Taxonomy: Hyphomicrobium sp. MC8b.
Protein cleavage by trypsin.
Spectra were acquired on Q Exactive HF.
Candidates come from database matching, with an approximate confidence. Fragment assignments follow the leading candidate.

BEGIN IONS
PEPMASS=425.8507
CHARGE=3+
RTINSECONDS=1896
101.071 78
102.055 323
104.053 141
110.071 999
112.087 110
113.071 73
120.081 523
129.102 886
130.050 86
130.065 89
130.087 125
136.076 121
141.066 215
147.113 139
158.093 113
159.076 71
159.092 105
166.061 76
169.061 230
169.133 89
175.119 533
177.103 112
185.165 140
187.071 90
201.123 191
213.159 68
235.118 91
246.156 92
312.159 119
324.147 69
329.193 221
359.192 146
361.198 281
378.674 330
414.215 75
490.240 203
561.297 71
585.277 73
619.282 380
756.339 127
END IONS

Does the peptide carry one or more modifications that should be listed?
None to report.

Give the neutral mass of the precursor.
Neutral mass: 1274.530 Da; formula: (m/z − 1.00728) × 3.

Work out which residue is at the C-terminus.
Residue: arginine (R).

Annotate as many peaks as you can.
175.119 → y(1) +R
361.198 → y(2) +W
490.240 → y(3) +E
619.282 → y(4) +E
756.339 → y(5) +H
378.674 → y(5) 2+
187.071 → b(2) +EG
158.093 → y(1)-NH3
169.061 → b(2)-H2O
102.055 → a(1)
159.076 → a(2)
110.071 → immonium H
112.087 → immonium R-NH3
120.081 → immonium F
159.092 → immonium W

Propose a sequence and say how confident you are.
EGEGFHEEWR
Match confidence: 99%
Other candidates: -